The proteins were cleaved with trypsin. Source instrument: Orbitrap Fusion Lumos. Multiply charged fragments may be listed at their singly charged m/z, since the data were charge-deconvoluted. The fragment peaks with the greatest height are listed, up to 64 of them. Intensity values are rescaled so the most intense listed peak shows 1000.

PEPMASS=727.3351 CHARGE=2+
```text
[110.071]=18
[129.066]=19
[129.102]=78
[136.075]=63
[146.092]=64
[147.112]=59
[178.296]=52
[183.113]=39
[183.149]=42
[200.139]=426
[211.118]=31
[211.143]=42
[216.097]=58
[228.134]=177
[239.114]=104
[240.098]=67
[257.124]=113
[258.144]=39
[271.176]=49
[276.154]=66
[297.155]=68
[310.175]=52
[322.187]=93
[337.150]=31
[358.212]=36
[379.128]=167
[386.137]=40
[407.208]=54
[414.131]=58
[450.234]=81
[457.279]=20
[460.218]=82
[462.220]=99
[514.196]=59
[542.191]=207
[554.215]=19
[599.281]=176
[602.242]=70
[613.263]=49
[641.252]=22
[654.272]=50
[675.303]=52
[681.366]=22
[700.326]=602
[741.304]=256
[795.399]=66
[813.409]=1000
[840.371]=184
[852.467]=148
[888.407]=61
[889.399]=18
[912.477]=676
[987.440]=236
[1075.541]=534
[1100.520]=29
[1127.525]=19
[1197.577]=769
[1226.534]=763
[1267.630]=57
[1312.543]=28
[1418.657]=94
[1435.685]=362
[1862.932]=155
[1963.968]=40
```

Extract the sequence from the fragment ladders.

Precursor: m/z 727.3351; charge: 2+; neutral mass: 1452.656 Da.

y series, C-terminal end first, starting from the mass of water plus a proton (19.018):
y1 147.112: +128.094 = K
y2 276.154: +129.042 = E
y? 462.220: +186.066 = possibly W, or A + D, or E + G (order not shown)
y? 599.281: +137.061 = H
y? 700.326: +101.045 = T
y? 813.409: +113.083 = L/I
y? 912.477: +99.068 = V
y? 1075.541: +163.064 = Y
y? 1226.534: +150.993 = C(+47.98)
From the last y ion to the whole peptide (MH+): 227.13 = possibly A + R, or L/I + N, or Q + V (order not shown)

Series: b; read from: N-terminus; start: a proton (1.007):
b2 228.134: +227.127 = possibly A + R, or L/I + N, or Q + V (order not shown)
b3 379.128: +150.994 = C(+47.98)
b4 542.191: +163.063 = Y

These steps get as far as [gap 227.127]C[Trioxidation]YVLTH[gap 186.066]EK, leaving the gaps open. Leu and Ile weigh the same, so both are written L.

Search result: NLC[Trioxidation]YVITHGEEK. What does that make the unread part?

- NL: calculated 227.127, observed 227.127
- GE: calculated 186.064, observed 186.066
Calculated mass 1452.655 Da; observed 1452.656 Da.

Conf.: 0.90
Peaks accounted for: immonium H = 110.071, y1-H2O = 129.102, immonium Y = 136.075, y1 = 147.112, a2 = 200.139, TH-CO internal = 211.118, b2 = 228.134, TH internal = 239.114, y2-H2O = 258.144, y2 = 276.154, b3 = 379.128, y7(2+) = 407.208, C[Trioxidation]YV internal = 414.131, y4 = 462.220, a4 = 514.196, b4 = 542.191, y5 = 599.281, y6 = 700.326, y7-H2O = 795.399, y7 = 813.409, y8 = 912.477, y9 = 1075.541, y10 = 1226.534